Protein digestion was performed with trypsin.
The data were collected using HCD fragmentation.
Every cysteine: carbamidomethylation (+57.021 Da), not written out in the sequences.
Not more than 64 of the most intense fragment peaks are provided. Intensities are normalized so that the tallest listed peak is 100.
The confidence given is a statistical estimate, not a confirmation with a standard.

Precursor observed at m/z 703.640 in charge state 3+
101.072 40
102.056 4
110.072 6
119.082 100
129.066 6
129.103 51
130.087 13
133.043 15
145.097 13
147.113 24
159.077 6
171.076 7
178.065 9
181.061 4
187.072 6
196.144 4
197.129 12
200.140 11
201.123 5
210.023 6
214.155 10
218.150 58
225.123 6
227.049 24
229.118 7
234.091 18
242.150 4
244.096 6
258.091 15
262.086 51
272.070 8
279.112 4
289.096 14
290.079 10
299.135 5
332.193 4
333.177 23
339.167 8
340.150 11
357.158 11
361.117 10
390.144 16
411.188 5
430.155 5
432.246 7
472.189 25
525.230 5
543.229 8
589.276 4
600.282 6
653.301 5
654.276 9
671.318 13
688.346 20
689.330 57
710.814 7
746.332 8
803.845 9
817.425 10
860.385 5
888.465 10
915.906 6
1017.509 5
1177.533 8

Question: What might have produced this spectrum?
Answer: TCQLDANECEAKPCVN[+0.9840]AK
Posterior probability: 99%

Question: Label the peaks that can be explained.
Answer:
| m/z | ion |
|---|---|
| 147.113 | y1 |
| 218.150 | y2 |
| 333.177 | y3 |
| 432.246 | y4 |
| 689.330 | y6 |
| 817.425 | y7 |
| 888.465 | y8 |
| 1017.509 | y9 |
| 1177.533 | y10 |
| 589.276 | y10(2+) |
| 710.814 | y12(2+) |
| 746.332 | y13(2+) |
| 803.845 | y14(2+) |
| 860.385 | y15(2+) |
| 262.086 | b2 |
| 390.144 | b3 |
| 129.103 | y1-H2O |
| 130.087 | y1-NH3 |
| 200.140 | y2-H2O |
| 201.123 | y2-NH3 |
| 915.906 | y16-NH3(2+) |
| 234.091 | a2 |
| 357.158 | internal PCV |
| 361.117 | internal CEA |
| 430.155 | internal DANE |
| 472.189 | internal PCVN[+0.9840] |
| 101.072 | immonium Q |
| 102.056 | immonium E |
| 133.043 | immonium C(cam) |

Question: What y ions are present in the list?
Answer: y1, y2, y3, y4, y6, y7, y8, y9, y10, y12, y13, y14 and y15.